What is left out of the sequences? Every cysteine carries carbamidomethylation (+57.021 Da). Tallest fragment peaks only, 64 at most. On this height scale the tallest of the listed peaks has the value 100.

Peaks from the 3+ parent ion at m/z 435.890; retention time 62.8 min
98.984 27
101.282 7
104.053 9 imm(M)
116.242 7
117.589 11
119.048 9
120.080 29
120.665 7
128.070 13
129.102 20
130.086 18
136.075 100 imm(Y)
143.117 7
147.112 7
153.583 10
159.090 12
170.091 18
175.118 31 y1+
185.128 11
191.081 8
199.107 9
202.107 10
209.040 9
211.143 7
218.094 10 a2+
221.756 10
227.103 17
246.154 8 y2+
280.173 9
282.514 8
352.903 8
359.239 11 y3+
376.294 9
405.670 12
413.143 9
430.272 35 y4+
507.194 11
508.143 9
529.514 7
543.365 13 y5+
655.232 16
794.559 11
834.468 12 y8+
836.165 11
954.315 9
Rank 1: NMPEAGYLALAR
Confidence in the match: very strong
Could also be: n/a
Share of listed intensity explained: 36% | Cleavages seen: 6 of 11 | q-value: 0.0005 | Source protein: DsrE family protein (NITMOv2_4864, A0A0K2GKS7) | Location: 46-57 | Neutral mass: 1304.648 Da

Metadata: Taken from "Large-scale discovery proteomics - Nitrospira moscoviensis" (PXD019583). organism=Nitrospira moscoviensis. Recorded for this sample: run type: fraction series; strain: M-1; genome: NZ_CP011801.1; material: cells; medium: NOB mineral salts medium with nitrite; setting: membrane bioreactor, steady state; extract: soluble protein fraction, high pH reversed-phase fractionated; fraction: high pH fraction 4. Enzyme: trypsin. The experiment used Q Exactive as its mass spectrometer.